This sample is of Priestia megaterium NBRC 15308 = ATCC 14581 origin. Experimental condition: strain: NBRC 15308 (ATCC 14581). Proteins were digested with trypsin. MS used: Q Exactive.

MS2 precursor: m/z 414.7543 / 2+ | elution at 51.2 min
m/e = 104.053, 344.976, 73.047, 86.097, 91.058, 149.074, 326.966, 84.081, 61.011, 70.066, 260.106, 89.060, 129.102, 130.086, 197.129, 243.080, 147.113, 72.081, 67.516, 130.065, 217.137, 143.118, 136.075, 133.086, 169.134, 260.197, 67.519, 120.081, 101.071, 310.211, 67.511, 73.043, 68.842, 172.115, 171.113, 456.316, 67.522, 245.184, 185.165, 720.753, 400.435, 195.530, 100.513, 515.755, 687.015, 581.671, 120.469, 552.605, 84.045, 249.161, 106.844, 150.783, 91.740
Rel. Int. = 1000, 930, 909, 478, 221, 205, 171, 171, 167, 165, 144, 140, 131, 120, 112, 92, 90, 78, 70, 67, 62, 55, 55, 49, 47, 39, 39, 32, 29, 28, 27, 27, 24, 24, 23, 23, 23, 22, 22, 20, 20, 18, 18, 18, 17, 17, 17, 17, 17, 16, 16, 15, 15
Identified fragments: immonium M (104.053), immonium L/I (86.097), immonium K-NH3 (84.081), immonium P (70.066), b2+ (260.106), y1-H2O+ (129.102), y1-NH3+ (130.086), b2-NH3+ (243.080), y1+ (147.113), immonium V (72.081), y2+ (260.197), immonium Q (101.071), int LPV (310.211), y4+ (456.316), immonium Q-NH3 (84.045)
Peptide: MQLPVIK [0.90]
Precursor error: +0.2 ppm; Intensity explained: 41%; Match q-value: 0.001